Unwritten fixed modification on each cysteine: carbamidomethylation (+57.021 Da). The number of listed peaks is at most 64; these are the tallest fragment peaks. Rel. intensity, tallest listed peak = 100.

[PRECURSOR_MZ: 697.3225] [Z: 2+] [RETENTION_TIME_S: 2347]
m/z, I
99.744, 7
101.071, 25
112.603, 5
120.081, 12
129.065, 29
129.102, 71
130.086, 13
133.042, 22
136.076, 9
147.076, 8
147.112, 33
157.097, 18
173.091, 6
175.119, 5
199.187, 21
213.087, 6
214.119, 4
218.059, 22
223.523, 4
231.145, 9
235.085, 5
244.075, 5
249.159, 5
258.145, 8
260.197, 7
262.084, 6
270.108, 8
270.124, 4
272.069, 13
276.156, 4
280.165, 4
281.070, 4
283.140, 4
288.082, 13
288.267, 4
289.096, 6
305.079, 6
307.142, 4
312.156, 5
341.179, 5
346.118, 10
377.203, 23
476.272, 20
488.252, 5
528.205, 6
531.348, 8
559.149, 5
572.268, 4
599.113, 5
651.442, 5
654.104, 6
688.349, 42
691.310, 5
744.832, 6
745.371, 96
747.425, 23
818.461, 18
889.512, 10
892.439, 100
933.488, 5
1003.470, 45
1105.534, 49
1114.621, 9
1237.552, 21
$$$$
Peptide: GVGCQFGPDVTEK
Assignment confidence: 99%
Intensity explained: 63%
Observed mass: 1392.630 Da
Residues whose order the peaks leave open: G1-V2, C4-Q5, P8-D9
Interpreted peaks: {"147.11": "y1", "276.16": "y2", "377.20": "y3", "476.27": "y4", "688.35": "y6", "745.37": "y7", "892.44": "y8", "1237.55": "y11", "157.10": "b2", "214.12": "b3", "130.09": "y1-NH3", "258.15": "y2-H2O", "1003.47": "y9-NH3", "129.10": "a2", "213.09": "int PD", "218.06": "int GC", "270.11": "int GPD", "289.10": "int CQ", "312.16": "int PDV", "346.12": "int GCQ", "101.07": "Imm-Q", "120.08": "Imm-F", "133.04": "Imm-C(cam)"}

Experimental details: Sample source (organism): Schistosoma mansoni. Sample details: material: esophageal fragment of adult worm; time: adult, 45 days after mouse infection. Protease for the digest: trypsin. Which instrument? Q Exactive HF.